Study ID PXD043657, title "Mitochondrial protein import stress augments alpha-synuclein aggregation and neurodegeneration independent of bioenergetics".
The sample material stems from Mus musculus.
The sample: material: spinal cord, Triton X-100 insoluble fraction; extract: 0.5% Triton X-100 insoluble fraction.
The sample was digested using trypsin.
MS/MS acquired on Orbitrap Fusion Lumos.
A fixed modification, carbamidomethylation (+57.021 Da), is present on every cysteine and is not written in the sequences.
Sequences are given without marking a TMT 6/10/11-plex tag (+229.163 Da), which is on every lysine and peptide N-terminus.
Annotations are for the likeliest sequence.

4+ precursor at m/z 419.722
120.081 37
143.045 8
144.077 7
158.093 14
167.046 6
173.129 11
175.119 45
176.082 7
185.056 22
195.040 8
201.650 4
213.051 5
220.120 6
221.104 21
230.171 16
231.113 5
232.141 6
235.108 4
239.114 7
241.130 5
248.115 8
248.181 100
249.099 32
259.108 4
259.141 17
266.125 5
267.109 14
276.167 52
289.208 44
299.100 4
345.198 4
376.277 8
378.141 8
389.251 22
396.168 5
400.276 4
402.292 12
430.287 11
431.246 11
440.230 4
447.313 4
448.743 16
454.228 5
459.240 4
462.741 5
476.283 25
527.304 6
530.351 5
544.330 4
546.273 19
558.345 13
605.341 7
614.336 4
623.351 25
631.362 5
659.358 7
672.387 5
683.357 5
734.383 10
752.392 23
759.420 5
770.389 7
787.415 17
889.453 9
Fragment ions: {"y1 +R": 175.119, "y2 +T": 276.167, "y3 +L": 389.251, "y4 +S": 476.283, "y5 +F": 623.351, "y6 +E": 752.392, "y7 +H": 889.453, "b1 +D": 345.198, "b2 +N": 459.240, "b3 +S": 546.273, "b4 +I": 659.358, "b5 +Q": 787.415, "b6²⁺ +H": 462.741, "y1-NH3": 158.093, "y2-NH3": 259.141, "y5-H2O": 605.341, "y6-H2O": 734.383, "b5-NH3": 770.389, "b6-NH3²⁺": 454.228, "a2": 431.246, "a4": 631.362, "a5": 759.420, "int. FS": 235.108, "int. HE-CO": 239.114, "int. HE-H2O": 249.099, "int. QH": 266.125, "int. HE": 267.109, "imm F": 120.081, "whole tag": 230.171}
Candidate: DNSIQHEFSLTR (99%)
Mods: only the fixed ones | Calculated monoisotopic mass: 1674.8528 Da | Bond coverage: 11 of 11 | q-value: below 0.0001 | From protein: Thy-1 membrane glycoprotein (Thy1, P01831) | Protein's organism: Mus musculus | Neutral mass: 1674.859 Da